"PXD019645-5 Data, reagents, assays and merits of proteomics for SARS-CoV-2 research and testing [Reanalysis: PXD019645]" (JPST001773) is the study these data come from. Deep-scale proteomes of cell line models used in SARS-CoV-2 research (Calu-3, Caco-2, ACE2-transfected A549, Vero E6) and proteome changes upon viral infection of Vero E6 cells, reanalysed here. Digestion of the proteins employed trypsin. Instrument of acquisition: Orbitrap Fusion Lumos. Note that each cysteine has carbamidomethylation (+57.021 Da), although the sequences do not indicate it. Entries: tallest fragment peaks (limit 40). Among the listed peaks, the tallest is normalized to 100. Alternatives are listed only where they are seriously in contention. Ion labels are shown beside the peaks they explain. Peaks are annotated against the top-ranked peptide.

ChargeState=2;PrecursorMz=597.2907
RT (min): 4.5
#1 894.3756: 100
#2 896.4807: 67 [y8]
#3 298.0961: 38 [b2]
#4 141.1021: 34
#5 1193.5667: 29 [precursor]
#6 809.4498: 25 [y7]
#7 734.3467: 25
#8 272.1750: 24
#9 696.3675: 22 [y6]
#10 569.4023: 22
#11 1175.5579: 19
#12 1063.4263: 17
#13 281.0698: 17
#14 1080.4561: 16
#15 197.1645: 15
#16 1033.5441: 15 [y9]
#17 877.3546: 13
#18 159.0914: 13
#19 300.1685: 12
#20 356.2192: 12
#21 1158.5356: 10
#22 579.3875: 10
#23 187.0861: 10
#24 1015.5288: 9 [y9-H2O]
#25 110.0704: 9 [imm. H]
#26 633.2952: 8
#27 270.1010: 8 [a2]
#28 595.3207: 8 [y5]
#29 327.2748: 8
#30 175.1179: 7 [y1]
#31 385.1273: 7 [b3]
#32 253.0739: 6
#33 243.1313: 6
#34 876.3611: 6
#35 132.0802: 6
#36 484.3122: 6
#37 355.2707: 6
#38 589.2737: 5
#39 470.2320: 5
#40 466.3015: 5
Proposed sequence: CHSLTASYVR
Estimated probability: 99%
PTMs: only the fixed ones
Calculated monoisotopic mass: 1192.5659 Da
Precursor error: +0.8 ppm
Matched intensity: 36%
Backbone bonds with an ion: 6 of 9
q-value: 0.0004
Neutral mass: 1192.567 Da